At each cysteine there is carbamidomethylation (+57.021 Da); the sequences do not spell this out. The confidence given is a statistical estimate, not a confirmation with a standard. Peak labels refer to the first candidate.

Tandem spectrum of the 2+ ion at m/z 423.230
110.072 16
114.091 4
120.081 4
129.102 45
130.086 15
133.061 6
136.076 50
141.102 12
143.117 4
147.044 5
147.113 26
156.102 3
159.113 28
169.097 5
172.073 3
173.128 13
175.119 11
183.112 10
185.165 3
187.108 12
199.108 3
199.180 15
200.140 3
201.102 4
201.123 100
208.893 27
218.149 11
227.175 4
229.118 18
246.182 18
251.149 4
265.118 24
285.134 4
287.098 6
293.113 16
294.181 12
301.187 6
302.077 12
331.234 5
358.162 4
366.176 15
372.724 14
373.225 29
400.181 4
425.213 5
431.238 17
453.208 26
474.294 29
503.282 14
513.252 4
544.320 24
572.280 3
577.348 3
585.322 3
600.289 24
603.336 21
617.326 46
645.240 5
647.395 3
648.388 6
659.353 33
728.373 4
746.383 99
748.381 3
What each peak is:
147.113  y1
294.181  y2
431.238  y3
544.320  y4
659.353  y5
746.383  y6
187.108  b2
129.102  y1-H2O
130.086  y1-NH3
728.373  y6-H2O
169.097  b2-H2O
159.113  a2
366.176  int DLH
453.208  int SDLH
110.072  immonium H
120.081  immonium F
Candidates, best first:
* VSDLHFK | 0.99
Modified residues: none; Matched intensity: 38%; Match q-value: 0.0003; Species: Liquorilactobacillus hordei; Precursor neutral mass: 844.445 Da; Order taken from the database: none

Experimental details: Experimental condition: organism: Liquorilactobacillus hordei; strain: TMW 1.1822; material: whole culture cells; treatment: none (single culture); time: 10 hour; medium: water kefir medium. Digestion protease: trypsin. Instrument: Q Exactive HF (fragmentation by HCD).